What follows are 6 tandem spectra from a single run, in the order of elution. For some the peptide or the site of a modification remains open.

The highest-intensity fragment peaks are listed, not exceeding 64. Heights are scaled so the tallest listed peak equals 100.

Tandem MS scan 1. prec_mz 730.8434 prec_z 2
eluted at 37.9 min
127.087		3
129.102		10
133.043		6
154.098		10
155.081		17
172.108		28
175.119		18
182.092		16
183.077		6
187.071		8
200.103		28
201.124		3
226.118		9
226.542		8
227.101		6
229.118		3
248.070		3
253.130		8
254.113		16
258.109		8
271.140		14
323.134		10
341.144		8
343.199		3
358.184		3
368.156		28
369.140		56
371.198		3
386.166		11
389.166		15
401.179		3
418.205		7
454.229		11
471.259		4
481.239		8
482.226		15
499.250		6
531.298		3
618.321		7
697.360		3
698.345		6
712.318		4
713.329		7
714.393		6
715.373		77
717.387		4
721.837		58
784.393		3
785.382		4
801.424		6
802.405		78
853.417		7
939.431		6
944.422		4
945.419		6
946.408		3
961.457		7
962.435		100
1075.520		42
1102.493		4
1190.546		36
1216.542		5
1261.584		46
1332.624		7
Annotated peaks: 133.043 -> Imm-C(cam); 172.108 -> a2; 175.119 -> y1; 182.092 -> b2-H2O; 183.077 -> b2-NH3; 187.071 -> internal AD; 200.103 -> b2; 201.124 -> internal SL; 229.118 -> internal DL; 248.070 -> internal C[Carbamidomethyl]S; 253.130 -> b3-H2O; 254.113 -> b3-NH3; 258.109 -> internal AAD; 271.140 -> b3; 368.156 -> b4-H2O; 369.140 -> b4-NH3; 386.166 -> b4; 401.179 -> y3-NH3; 418.205 -> y3; 471.259 -> a5; 481.239 -> b5-H2O; 482.226 -> b5-NH3; 499.250 -> b5; 618.321 -> y5; 697.360 -> y6-H2O; 698.345 -> y6-NH3; 715.373 -> y6; 721.837 -> precursor-H2O 2+; 784.393 -> y7-H2O; 785.382 -> y7-NH3; 802.405 -> y7; 944.422 -> y8-H2O; 962.435 -> y8; 1075.520 -> y9; 1190.546 -> y10; 1261.584 -> y11; 1332.624 -> y12
Ranking:
* QAADLC[Carbamidomethyl]SPSLNQ[Deamidated]R - very likely, 90%
* QAADLC[Carbamidomethyl]SPSLN[Deamidated]QR - long shot, 5%
The fragments leave the site open.
Mods: carbamidomethylation on C6 and deamidation on Q12
Molecular formula: C58H97N19O23S
Observed mass: 1459.672 Da

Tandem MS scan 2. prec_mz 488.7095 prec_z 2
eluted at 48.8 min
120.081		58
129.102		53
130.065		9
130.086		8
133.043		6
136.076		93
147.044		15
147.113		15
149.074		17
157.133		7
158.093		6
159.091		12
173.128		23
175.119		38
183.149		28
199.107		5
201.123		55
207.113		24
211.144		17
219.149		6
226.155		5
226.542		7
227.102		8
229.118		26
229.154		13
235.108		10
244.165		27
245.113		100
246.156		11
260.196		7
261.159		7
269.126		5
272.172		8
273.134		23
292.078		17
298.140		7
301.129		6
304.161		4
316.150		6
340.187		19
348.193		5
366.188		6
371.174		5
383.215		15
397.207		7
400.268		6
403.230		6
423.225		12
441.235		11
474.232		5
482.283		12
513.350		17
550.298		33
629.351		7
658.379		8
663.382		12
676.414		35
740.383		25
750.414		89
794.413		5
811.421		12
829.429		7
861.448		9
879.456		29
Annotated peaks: -
Ranking: unidentified
Observed mass: 975.404 Da

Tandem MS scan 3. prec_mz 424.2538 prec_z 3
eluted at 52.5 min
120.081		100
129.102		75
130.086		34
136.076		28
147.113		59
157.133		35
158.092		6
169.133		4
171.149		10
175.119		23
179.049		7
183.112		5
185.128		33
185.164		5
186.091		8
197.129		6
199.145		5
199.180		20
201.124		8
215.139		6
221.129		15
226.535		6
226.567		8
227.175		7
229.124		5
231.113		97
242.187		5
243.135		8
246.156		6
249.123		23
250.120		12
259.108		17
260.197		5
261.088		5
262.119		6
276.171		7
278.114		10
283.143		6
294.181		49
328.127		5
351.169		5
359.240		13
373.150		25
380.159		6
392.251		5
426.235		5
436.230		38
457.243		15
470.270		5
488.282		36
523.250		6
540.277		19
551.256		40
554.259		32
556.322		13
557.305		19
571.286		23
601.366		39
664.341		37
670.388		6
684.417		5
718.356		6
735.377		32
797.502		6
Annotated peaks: 158.092 -> y1-NH3; 175.119 -> y1; 246.156 -> y2; 359.240 -> y3; 426.235 -> b4-NH3; 470.270 -> y4-H2O; 488.282 -> y4; 540.277 -> b5-NH3; 557.305 -> b5; 601.366 -> y5; 670.388 -> b6
Ranking:
* KSINNILEIAR - very likely, 90%
Mods: none
Molecular formula: C55H99N17O17
Observed mass: 1269.740 Da
Specificity: one end was not made by the enzyme

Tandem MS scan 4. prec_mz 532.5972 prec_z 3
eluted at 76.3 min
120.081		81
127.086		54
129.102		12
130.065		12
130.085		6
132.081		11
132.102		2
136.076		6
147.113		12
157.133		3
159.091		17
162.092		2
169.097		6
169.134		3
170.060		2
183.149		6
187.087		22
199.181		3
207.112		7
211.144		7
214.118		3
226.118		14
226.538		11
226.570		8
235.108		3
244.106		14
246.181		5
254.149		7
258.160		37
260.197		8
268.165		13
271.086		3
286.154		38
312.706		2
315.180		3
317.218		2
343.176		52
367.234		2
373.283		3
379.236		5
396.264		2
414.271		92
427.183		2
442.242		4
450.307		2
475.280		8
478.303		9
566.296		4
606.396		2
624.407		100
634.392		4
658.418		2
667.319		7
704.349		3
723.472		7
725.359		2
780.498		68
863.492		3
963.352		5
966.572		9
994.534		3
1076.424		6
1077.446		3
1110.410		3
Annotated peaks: 120.081 -> Imm-F; 129.102 -> y1-H2O; 130.085 -> y1-NH3; 147.113 -> y1; 207.112 -> a2; 235.108 -> b2; 260.197 -> y2; 317.218 -> y5 2+; 373.283 -> y3; 566.296 -> y9 2+; 863.492 -> y7; 963.352 -> b8; 994.534 -> y8; 1110.410 -> b9
Ranking:
* FSTEHMDDFIILK - near certain, 98%
Mods: none
Molecular formula: C73H110N16O22S
Observed mass: 1594.770 Da
Specificity: one end was not made by the enzyme

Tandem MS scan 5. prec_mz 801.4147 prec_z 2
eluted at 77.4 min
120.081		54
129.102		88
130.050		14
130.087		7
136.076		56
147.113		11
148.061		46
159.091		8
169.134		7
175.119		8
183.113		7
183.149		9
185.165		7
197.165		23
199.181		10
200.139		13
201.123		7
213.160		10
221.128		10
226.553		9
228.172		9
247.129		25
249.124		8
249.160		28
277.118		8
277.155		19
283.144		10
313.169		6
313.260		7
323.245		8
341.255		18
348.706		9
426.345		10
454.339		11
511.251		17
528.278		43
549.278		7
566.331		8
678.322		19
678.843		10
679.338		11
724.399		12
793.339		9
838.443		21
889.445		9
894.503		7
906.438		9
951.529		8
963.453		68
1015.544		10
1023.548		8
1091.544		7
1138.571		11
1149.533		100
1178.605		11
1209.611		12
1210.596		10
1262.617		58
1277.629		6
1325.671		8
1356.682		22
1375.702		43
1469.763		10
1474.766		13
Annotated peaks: 120.081 -> Imm-F; 129.102 -> y1-H2O; 130.087 -> y1-NH3; 136.076 -> Imm-Y; 147.113 -> y1; 200.139 -> y2-H2O; 201.123 -> y2-NH3; 249.160 -> a2; 277.155 -> b2; 1015.544 -> y9; 1178.605 -> y10; 1325.671 -> y11
Ranking:
* LYFYDNQVVEIAK - likely, 75%
* another sequence or form - long shot, 25%
Observed mass: 1600.815 Da

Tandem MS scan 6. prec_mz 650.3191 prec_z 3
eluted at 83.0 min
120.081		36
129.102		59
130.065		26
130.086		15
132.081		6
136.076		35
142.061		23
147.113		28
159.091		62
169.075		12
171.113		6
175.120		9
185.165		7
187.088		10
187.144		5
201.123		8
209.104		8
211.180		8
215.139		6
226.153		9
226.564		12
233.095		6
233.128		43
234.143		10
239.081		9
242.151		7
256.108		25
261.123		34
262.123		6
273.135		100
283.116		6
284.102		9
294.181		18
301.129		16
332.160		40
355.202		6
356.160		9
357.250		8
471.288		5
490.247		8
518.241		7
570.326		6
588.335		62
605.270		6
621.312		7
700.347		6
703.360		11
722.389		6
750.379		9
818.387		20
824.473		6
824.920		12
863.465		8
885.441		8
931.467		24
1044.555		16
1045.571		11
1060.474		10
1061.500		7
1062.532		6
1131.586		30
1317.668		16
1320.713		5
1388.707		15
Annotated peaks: 129.102 -> y1-H2O; 130.086 -> y1-NH3; 136.076 -> Imm-Y; 147.113 -> y1; 159.091 -> Imm-W; 201.123 -> internal SL; 226.153 -> internal PK; 233.128 -> internal PY-CO; 234.143 -> y2; 261.123 -> internal PY; 273.135 -> a2; 283.116 -> b2-H2O; 284.102 -> b2-NH3; 301.129 -> b2; 332.160 -> internal PYA; 518.241 -> internal WPYA; 570.326 -> y5-H2O; 588.335 -> y5; 605.270 -> internal PYAWS; 703.360 -> y6; 818.387 -> y7; 824.920 -> y14 2+; 931.467 -> y8; 1044.555 -> y9; 1131.586 -> y10; 1317.668 -> y11; 1388.707 -> y12
Ranking:
* NWPYAWSLLN[Deamidated]DPKESK - near certain, 99%
Mods: deamidation on N10
Molecular formula: C91H129N21O27
Observed mass: 1947.935 Da

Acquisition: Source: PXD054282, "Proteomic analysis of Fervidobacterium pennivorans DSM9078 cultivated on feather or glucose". This one is from Fervidobacterium pennivorans DSM 9078. Recorded for this sample: strain: DSM 9078; genome: CP003260. Proteins were digested with trypsin. Acquisition instrument: Orbitrap Exploris 480.